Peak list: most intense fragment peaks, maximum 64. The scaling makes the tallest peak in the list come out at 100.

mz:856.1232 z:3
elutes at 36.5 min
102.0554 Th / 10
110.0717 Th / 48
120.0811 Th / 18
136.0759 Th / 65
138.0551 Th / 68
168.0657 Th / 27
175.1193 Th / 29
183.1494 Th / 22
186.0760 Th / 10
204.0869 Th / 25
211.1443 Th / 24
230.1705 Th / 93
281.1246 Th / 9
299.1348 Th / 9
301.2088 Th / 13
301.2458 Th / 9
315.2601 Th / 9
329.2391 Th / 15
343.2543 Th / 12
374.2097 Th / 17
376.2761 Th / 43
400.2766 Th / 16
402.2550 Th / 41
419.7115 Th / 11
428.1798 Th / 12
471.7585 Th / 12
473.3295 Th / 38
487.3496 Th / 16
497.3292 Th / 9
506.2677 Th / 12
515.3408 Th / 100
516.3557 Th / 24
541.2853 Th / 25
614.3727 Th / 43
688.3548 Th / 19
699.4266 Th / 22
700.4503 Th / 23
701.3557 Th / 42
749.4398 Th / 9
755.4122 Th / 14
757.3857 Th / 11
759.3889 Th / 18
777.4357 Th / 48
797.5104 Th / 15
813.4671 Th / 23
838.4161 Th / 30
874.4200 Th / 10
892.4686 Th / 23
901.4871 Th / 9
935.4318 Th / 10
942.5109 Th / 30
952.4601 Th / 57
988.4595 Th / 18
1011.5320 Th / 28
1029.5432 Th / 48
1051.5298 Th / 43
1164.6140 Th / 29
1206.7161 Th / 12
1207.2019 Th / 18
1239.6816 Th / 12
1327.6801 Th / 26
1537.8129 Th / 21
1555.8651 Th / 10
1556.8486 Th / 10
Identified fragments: {"102.0554": "Imm-E", "110.0717": "Imm-H", "136.0759": "Imm-Y", "175.1193": "y1", "183.1494": "internal IP-CO", "211.1443": "internal IP", "230.1705": "whole tag", "281.1246": "internal PSN-H2O", "299.1348": "internal PSN", "301.2088": "b1", "374.2097": "internal PLY", "402.2550": "b2", "419.7115": "y8^2", "428.1798": "internal PSNE", "487.3496": "a3", "497.3292": "b3-H2O", "515.3408": "b3", "699.4266": "b5", "701.3557": "y7", "813.4671": "b6", "838.4161": "y8", "935.4318": "y9-NH3", "942.5109": "b7", "952.4601": "y9", "1011.5320": "b8-H2O", "1029.5432": "b8", "1051.5298": "y10", "1164.6140": "y11", "1239.6816": "b10", "1327.6801": "y12", "1537.8129": "y14"}
Peptide matches:
  (+229.16)-ATIPSNESPLYLVNHGESGPVR, 99%
Modified residues: a TMT 6/10/11-plex tag on the N-terminus
Calculated mass: 2565.3390 Da
Intensity explained: 59%
Bond coverage: 14 of 21
From protein: Protein transport protein Sec24D (SEC24D, O94855)
Residues: 341-362
Measured neutral mass: 2565.348 Da
Residues whose order the peaks leave open: P4-S5, P9-L10, G16-V21

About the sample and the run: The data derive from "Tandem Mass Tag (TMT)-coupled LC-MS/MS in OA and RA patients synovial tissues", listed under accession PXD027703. Sampled organism(s): Homo sapiens. Recorded for this sample: run type: fraction series; material: synovial tissue; mixed groups: rheumatoid arthritis pools and osteoarthritis pools; extract: high pH reversed-phase peptide fraction. Digest: trypsin. Spectra were recorded on Q Exactive using HCD fragmentation.